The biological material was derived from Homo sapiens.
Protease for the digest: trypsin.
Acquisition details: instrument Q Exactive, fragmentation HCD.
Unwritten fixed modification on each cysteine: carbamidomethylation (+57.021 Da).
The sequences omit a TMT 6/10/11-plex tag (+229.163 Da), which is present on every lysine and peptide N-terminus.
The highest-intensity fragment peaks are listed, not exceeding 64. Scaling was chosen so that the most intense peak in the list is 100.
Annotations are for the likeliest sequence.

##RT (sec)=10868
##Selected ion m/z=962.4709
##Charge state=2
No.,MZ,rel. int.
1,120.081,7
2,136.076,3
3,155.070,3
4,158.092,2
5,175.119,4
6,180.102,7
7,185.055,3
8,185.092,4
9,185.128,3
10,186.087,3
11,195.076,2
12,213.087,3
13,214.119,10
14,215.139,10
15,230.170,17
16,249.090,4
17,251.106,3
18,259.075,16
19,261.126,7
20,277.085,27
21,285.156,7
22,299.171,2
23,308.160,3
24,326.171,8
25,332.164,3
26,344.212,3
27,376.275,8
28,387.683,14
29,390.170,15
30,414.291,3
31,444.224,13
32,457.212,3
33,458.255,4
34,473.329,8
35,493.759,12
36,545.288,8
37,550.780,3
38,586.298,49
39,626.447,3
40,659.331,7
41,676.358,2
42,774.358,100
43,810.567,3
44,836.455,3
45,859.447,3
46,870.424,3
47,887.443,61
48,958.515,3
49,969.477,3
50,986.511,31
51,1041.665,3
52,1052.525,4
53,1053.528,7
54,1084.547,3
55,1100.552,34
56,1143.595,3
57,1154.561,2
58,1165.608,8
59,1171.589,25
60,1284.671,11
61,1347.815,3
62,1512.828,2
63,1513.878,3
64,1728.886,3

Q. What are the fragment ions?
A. 251.106 = y2; 344.212 = b1; 458.255 = b2; 545.288 = b3; 659.331 = b4; 774.358 = b5; 887.443 = b6; 986.511 = b7; 1100.552 = b8; 1171.589 = b9; 1284.671 = b10; 969.477 = b7-NH3; 1154.561 = b9-NH3; 859.447 = a6; 958.515 = a7; 1143.595 = a9; 158.092 = NA-CO internal; 185.128 = AI internal; 186.087 = NA internal; 214.119 = VN internal; 215.139 = LT internal; 249.090 = M[+15.9949]E-CO internal; 259.075 = M[+15.9949]E-H2O internal; 261.126 = IM[+15.9949] internal; 277.085 = M[+15.9949]E internal; 285.156 = VNA internal; 299.171 = NAI internal; 332.164 = AIM[+15.9949] internal; 390.170 = IM[+15.9949]E internal; 230.170 = whole tag

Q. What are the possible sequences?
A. NNSNDIVNAIM[+15.9949]ELTM, almost certain